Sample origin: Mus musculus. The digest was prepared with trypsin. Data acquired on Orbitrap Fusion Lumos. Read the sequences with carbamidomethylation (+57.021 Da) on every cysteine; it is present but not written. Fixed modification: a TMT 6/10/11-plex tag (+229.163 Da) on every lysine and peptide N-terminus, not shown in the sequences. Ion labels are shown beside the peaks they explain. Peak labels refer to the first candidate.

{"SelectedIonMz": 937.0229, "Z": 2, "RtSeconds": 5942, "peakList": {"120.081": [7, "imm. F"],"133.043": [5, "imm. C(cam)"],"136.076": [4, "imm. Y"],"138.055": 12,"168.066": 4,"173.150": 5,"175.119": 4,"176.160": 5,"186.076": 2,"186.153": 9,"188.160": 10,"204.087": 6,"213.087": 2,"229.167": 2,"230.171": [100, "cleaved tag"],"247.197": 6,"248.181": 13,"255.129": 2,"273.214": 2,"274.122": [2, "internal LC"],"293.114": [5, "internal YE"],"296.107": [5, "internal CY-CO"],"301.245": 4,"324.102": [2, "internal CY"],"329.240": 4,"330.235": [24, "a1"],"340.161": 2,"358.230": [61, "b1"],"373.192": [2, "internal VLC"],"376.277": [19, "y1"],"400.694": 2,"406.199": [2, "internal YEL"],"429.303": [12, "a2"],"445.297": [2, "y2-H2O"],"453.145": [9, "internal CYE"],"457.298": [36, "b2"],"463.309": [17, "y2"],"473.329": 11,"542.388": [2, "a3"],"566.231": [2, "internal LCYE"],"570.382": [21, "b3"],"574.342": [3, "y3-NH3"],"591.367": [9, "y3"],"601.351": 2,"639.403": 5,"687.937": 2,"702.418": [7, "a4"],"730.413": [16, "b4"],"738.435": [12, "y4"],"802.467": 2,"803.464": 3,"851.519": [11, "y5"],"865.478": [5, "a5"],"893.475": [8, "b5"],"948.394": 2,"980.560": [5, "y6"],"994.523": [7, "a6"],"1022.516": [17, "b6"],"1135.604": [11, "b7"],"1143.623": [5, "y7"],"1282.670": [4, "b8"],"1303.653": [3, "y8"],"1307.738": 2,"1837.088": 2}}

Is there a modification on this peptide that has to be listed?
No modification to report.

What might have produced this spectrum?
QVLCYELFQSK
Confidence: very high, 99%

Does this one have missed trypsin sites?
None.

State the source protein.
Serine/threonine-protein kinase MRCK alpha (Cdc42bpa, Q3UU96), residues 1324 to 1334.

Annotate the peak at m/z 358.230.
m/z 358.230 corresponds to b1, i.e. the first residue (Q), charge 1+.

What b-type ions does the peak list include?
b1, b2, b3, b4, b5, b6, b7 and b8.